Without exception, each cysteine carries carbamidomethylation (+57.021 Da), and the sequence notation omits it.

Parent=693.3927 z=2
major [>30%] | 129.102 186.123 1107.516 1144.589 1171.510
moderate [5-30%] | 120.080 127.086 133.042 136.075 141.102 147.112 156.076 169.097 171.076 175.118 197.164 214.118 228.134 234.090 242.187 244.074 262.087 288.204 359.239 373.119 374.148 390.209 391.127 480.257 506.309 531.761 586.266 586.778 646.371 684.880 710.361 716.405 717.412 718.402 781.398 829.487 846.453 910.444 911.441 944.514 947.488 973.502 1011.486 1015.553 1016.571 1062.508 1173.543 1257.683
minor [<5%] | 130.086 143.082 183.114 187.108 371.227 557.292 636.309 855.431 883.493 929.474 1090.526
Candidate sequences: {"KLEADLNVLQSR": "99%"}
Chemical formula: C59H104N18O20
Precursor mass error: +2.5 ppm
Cleavages seen: 9 of 11
Source protein: Intermediate filament protein ifa-3 (ifa-3, Q21065)
Species: Caenorhabditis elegans
Neutral mass: 1384.771 Da
Ions assigned: 175.12 [y1] | 390.21 [y3] | 716.41 [y6] | 829.49 [y7] | 944.51 [y8] | 1015.55 [y9] | 1144.59 [y10] | 1257.68 [y11] | 242.19 [b2] | 371.23 [b3] | 557.29 [b5] | 883.49 [b8] | 684.88 [prec-NH3²⁺]

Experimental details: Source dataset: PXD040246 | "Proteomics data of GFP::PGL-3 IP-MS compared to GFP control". The origin of the sample is Caenorhabditis elegans. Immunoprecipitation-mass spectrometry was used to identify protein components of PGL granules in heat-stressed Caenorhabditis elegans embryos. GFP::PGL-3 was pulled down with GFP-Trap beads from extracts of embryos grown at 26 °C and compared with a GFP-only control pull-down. Recorded for this sample: material: embryos; treatment: heat stress (26 °C); extract: GFP-Trap immunoprecipitation. The digestion used trypsin. MS2 spectra: HCD, acquired on Orbitrap Exploris 480.